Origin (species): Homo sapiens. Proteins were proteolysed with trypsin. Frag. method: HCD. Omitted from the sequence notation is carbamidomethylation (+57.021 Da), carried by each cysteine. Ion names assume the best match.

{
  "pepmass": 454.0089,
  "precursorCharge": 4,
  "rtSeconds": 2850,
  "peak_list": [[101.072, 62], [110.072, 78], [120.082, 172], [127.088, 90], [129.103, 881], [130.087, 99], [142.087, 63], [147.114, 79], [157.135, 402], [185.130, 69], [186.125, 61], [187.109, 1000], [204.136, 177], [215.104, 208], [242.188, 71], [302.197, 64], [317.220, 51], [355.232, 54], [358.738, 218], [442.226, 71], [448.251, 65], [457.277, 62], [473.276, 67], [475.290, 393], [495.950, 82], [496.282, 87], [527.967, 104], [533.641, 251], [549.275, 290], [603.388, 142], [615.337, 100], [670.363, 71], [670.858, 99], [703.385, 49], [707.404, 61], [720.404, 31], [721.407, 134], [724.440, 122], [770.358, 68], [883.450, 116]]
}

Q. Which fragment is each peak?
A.
y1	147.114
y2	204.136
y3	317.220
y5	475.290
y6	603.388
y6 2+	302.197
y7 2+	358.738
y9 2+	473.276
y11 2+	615.337
y13 3+	495.950
y14 3+	533.641
b2	215.104
b6	721.407
b9 2+	549.275
y1-H2O	129.103
y1-NH3	130.087
y2-H2O	186.125
y5-H2O	457.277
y12-H2O 2+	670.363
y12-NH3 2+	670.858
b6-H2O	703.385
a2	187.109
LK internal	242.188
imm Q	101.072
imm H	110.072
imm F	120.082
y13 3+ 13C	496.282

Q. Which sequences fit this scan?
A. DVLKQHFNDLKGTLGK
Confidence: 0.99

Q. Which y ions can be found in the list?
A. y1, y2, y3, y5, y6, y7, y9, y11, y13 and y14.

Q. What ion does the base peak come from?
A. You are looking at a2 at m/z 187.109, which corresponds to the first 2 residues (DV), charge 1+, minus CO.

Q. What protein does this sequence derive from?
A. Cytokine receptor-like factor 3 (CRLF3, Q8IUI8), residues 53 to 68.

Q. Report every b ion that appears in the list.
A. b2, b6 and b9.